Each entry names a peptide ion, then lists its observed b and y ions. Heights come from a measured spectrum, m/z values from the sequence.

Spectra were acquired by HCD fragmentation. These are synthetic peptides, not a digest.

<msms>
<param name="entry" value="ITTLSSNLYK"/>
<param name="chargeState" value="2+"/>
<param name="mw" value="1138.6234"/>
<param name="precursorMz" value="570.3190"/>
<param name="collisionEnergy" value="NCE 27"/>
<mz>925.499 711.367 215.139 1026.547 824.451 624.335 310.176 147.113 316.187 463.253 513.777 423.260 537.303 412.729</mz>
<y>1.00 0.55 0.44 0.33 0.28 0.11 0.07 0.04 0.04 0.04 0.04 0.02 0.02 0.01</y>
<label>"y8" "y6" "b2" "y9" "y7" "y5" "y2" "y1" "b3" "y8++" "y9++" "y3" "y4" "y7++"</label>
</msms>

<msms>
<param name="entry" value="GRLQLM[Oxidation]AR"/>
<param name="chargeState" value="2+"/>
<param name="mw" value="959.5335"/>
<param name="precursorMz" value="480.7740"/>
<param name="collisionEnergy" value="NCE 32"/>
<mz>175.119 568.357 747.418 214.130 506.276 634.334 246.156 455.272 715.392 786.429 327.214 393.191</mz>
<y>1.00 0.50 0.43 0.36 0.36 0.36 0.29 0.29 0.29 0.29 0.21 0.14</y>
<label>"y1" "b5" "y6" "b2" "y4" "y5" "y2" "b4" "b6" "b7" "b3" "y3"</label>
</msms>

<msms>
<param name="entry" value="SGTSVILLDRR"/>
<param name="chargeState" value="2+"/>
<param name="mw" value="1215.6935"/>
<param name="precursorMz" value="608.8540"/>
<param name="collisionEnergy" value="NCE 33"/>
<mz>331.220 175.119 432.209 545.293 886.488 785.499 246.108 333.140 486.303 536.827 672.415 1042.589 393.253 658.377 559.331 442.787 446.247 336.711 145.061 565.338 771.461 971.600 884.568</mz>
<y>1.00 0.50 0.17 0.13 0.13 0.10 0.09 0.09 0.09 0.09 0.09 0.09 0.08 0.08 0.06 0.05 0.05 0.04 0.03 0.03 0.03 0.03 0.02</y>
<label>"y2" "y1" "b5" "b6" "b9" "y6" "b3" "b4" "y8++" "y9++" "y5" "b10" "y6++" "b7" "y4" "y7++" "y3" "y5++" "b2" "y10++" "b8" "y8" "y7"</label>
</msms>

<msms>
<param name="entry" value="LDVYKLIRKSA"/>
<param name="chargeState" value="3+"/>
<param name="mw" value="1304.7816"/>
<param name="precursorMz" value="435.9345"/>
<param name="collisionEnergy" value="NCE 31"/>
<mz>596.856 489.808 539.343 687.451 408.277 574.367 229.118 815.546 461.283 978.609 619.345 177.087 305.182 328.187 344.229</mz>
<y>1.00 0.46 0.41 0.31 0.19 0.17 0.16 0.15 0.06 0.06 0.03 0.02 0.02 0.02 0.01</y>
<label>"y10++" "y8++" "y9++" "y6" "y7++" "y5" "b2" "y7" "y4" "y8" "b5" "y2" "y3" "b3" "y6++"</label>
</msms>

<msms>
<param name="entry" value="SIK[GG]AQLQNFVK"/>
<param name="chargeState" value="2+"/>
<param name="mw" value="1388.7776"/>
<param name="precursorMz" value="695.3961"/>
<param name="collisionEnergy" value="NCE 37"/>
<mz>947.531 748.435 443.261 876.494 507.293 147.113 635.351 1189.669 246.181 393.250 201.123 595.338 514.298 755.441 642.357 651.880 883.500</mz>
<y>1.00 0.45 0.43 0.42 0.36 0.28 0.27 0.27 0.21 0.17 0.11 0.09 0.07 0.03 0.02 0.02 0.02</y>
<label>"y8" "y6" "b3" "y7" "y4" "y1" "y5" "y9" "y2" "y3" "b2" "y9++" "b4" "b6" "b5" "y10++" "b7"</label>
</msms>